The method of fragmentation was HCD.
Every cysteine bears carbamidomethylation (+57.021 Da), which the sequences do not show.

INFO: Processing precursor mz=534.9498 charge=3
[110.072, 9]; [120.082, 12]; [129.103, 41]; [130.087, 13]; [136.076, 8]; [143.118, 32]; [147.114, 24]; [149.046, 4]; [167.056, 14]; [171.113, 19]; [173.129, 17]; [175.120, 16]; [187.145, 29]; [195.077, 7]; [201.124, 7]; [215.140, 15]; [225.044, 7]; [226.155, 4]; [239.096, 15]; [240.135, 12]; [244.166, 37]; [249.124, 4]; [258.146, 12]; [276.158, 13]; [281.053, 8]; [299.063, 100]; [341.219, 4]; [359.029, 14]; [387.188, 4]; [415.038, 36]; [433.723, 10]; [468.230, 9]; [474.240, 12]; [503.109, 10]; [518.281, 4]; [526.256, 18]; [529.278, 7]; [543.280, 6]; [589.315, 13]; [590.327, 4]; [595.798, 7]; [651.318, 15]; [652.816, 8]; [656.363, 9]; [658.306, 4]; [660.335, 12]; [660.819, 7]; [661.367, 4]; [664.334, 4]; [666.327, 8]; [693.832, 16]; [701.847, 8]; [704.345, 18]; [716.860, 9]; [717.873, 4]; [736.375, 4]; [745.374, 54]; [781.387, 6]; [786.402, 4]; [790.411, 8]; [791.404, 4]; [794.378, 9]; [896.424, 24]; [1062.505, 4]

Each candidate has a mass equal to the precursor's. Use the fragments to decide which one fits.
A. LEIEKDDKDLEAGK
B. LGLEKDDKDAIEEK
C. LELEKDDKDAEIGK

B (LGLEKDDKDAIEEK).

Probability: 99%
Fragment annotation:
| m/z | ion |
|---|---|
| 147.114 | y1 |
| 276.158 | y2 |
| 518.281 | y4 |
| 589.315 | y5 |
| 704.345 | y6 |
| 474.240 | y8 2+ |
| 1062.505 | y9 |
| 595.798 | y10 2+ |
| 716.860 | y12 2+ |
| 745.374 | y13 2+ |
| 171.113 | b2 |
| 656.363 | b6 |
| 543.280 | b10 2+ |
| 664.334 | b12 2+ |
| 129.103 | y1-H2O |
| 130.087 | y1-NH3 |
| 258.146 | y2-H2O |
| 387.188 | y3-H2O |
| 651.318 | y11-H2O 2+ |
| 736.375 | y13-H2O 2+ |
| 143.118 | a2 |
| 529.278 | precursor-NH3 3+ |